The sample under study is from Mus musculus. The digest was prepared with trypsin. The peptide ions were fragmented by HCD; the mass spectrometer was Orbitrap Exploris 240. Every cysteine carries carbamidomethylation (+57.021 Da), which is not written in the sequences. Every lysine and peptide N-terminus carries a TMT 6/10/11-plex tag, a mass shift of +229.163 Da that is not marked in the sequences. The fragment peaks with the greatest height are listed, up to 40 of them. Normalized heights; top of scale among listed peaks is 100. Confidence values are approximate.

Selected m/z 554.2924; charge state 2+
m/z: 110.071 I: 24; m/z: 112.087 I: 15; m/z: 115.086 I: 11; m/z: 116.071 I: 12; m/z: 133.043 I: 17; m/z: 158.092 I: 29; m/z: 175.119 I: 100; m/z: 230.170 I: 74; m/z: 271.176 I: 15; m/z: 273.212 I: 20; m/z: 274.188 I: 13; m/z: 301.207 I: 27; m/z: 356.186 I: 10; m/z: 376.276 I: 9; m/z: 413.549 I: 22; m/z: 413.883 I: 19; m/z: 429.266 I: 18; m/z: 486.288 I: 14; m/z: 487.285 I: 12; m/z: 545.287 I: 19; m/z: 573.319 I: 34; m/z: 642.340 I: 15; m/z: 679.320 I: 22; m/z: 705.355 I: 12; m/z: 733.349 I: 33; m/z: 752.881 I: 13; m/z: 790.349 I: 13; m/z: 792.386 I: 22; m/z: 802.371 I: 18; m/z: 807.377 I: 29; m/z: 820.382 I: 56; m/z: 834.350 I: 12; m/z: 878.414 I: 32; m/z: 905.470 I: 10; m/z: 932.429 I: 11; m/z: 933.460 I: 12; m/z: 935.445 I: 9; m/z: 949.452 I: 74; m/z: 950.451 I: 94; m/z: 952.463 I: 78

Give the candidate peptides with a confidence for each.
AQGSCSLR
Probability: 99%

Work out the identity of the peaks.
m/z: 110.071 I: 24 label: none; m/z: 112.087 I: 15 label: immonium R-NH3; m/z: 115.086 I: 11 label: none; m/z: 116.071 I: 12 label: none; m/z: 133.043 I: 17 label: immonium C(cam); m/z: 158.092 I: 29 label: y1-NH3; m/z: 175.119 I: 100 label: y1; m/z: 230.170 I: 74 label: whole tag; m/z: 271.176 I: 15 label: y2-NH3; m/z: 273.212 I: 20 label: a1; m/z: 274.188 I: 13 label: none; m/z: 301.207 I: 27 label: b1; m/z: 356.186 I: 10 label: none; m/z: 376.276 I: 9 label: none; m/z: 413.549 I: 22 label: none; m/z: 413.883 I: 19 label: none; m/z: 429.266 I: 18 label: b2; m/z: 486.288 I: 14 label: b3; m/z: 487.285 I: 12 label: none; m/z: 545.287 I: 19 label: parent-H2O(2+); m/z: 573.319 I: 34 label: b4; m/z: 642.340 I: 15 label: none; m/z: 679.320 I: 22 label: y6; m/z: 705.355 I: 12 label: a5; m/z: 733.349 I: 33 label: b5; m/z: 752.881 I: 13 label: none; m/z: 790.349 I: 13 label: y7-NH3; m/z: 792.386 I: 22 label: a6; m/z: 802.371 I: 18 label: b6-H2O; m/z: 807.377 I: 29 label: y7; m/z: 820.382 I: 56 label: b6; m/z: 834.350 I: 12 label: none; m/z: 878.414 I: 32 label: none; m/z: 905.470 I: 10 label: a7; m/z: 932.429 I: 11 label: none; m/z: 933.460 I: 12 label: b7; m/z: 935.445 I: 9 label: none; m/z: 949.452 I: 74 label: none; m/z: 950.451 I: 94 label: none; m/z: 952.463 I: 78 label: none

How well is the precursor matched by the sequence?
Computed m/z 554.2925, giving -0.3 ppm error.

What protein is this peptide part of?
Sushi domain-containing protein 2 (Susd2, Q9DBX3), residues 25 to 32.

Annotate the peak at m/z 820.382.
mz=820.382; ion=b6; description=the first 6 residues (AQGSCS), charge 1+

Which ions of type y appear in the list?
y1, y6 and y7.